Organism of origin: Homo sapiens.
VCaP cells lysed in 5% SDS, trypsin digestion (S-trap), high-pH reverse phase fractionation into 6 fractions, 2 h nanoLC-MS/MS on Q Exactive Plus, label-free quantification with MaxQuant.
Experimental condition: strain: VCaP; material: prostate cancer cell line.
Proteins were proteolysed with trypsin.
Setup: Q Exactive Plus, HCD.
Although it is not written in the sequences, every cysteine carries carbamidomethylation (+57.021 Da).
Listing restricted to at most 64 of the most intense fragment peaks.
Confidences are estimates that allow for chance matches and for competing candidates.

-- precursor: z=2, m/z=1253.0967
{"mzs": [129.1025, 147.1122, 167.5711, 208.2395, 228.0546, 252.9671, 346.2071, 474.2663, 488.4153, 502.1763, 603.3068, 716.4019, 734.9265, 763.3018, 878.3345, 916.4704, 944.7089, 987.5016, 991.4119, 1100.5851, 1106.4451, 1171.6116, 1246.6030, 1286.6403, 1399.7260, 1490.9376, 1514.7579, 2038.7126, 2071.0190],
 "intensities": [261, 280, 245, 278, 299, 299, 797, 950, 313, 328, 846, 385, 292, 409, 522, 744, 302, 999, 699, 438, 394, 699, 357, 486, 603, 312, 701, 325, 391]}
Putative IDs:
  SEDSTKDDIDLDALAAEIEGAGAAK	99%
Elemental formula: C103H169N27O45; Calculated mass: 2504.1766 Da; Precursor error: +0.9 ppm; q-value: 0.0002; Protein match: Eukaryotic translation initiation factor 5B (EIF5B, O60841); Location: 9-33; Taxon: Homo sapiens
Annotated peaks:
987.5016 → y_11
474.2663 → y_6
603.3068 → y_7
346.2071 → y_4
916.4704 → y_10
1514.7579 → y_16
991.4119 → b_9
1171.6116 → y_13
1399.7260 → y_15
878.3345 → b_8
1286.6403 → y_14
1100.5851 → y_12
763.3018 → b_7
1106.4451 → b_10
716.4019 → y_8
502.1763 → b_5-18
147.1122 → y_1
129.1025 → y_1-18